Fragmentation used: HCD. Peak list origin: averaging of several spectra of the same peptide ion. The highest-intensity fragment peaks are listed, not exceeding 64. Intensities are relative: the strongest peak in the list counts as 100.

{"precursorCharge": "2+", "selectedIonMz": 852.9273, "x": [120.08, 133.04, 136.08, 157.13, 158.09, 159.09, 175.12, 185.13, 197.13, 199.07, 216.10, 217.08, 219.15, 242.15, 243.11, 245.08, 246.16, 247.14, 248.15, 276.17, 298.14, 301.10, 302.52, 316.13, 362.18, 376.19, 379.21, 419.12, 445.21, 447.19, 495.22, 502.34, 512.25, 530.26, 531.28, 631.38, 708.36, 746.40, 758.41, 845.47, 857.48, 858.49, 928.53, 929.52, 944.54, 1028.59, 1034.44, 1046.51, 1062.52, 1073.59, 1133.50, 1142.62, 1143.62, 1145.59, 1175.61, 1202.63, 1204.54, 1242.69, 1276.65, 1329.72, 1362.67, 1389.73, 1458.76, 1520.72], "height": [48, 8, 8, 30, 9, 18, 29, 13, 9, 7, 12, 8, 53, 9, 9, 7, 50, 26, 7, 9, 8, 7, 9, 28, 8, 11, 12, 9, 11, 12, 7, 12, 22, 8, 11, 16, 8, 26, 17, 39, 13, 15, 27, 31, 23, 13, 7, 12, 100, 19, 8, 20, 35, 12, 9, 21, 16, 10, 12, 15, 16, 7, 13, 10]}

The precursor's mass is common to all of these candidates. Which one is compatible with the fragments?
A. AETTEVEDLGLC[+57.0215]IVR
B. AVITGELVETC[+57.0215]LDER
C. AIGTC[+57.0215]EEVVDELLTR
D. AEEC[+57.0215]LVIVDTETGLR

AIGTC[+57.0215]EEVVDELLTR, labeled C. b and y ions matched in the spectrum: 1 for A, 1 for B, 13 for C and 1 for D.

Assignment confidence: near certain
Labelled peaks:
133.04 → immonium C(cam)
157.13 → a2
158.09 → y1-NH3
175.12 → y1
185.13 → b2
242.15 → b3
276.17 → y2
419.12 → int(C[+57.0215]EE)
502.34 → y4
631.38 → y5
746.40 → y6
845.47 → y7
944.54 → y8
1073.59 → y9
1202.63 → y10
1362.67 → y11
1520.72 → y13